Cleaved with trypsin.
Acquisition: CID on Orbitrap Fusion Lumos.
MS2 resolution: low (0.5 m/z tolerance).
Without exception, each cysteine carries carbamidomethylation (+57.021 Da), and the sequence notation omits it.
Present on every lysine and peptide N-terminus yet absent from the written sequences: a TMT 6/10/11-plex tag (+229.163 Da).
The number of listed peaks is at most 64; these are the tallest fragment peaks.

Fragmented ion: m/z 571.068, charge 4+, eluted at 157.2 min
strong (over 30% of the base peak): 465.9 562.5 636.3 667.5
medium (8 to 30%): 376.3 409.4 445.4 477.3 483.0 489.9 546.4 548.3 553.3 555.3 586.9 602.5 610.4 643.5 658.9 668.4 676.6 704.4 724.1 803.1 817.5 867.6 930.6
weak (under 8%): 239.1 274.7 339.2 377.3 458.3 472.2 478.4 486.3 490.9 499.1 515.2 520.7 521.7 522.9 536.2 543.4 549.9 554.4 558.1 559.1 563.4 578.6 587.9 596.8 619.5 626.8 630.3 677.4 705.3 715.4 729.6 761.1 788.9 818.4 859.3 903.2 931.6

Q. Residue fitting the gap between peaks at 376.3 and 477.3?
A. The gap amounts to 101.0; the matching residue is threonine (T) at residue mass 101.0.

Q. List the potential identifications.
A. TMLELLNQLDGFEATK
Estimated confidence: firm

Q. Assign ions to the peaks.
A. 465.9 = b6++, 667.5 = y10-H2O++, 676.6 = y10++, 376.3 = y1, 817.5 = b5, 546.4 = y8-H2O++, 586.9 = b8++, 477.3 = y2, 409.4 = b5++, 643.5 = b9++, 803.1 = b12++, 704.4 = b4, 610.4 = y9-H2O++, 930.6 = b6, 867.6 = b13++, 724.1 = y11-H2O++, 555.3 = y8++, 548.3 = y3, 818.4 = b5 isotope, 478.4 = y2 isotope, 274.7 = y3++, 931.6 = b6 isotope, 619.5 = y9++, 705.3 = b4 isotope, 377.3 = y1 isotope, 339.2 = y4++

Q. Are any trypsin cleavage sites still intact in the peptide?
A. None.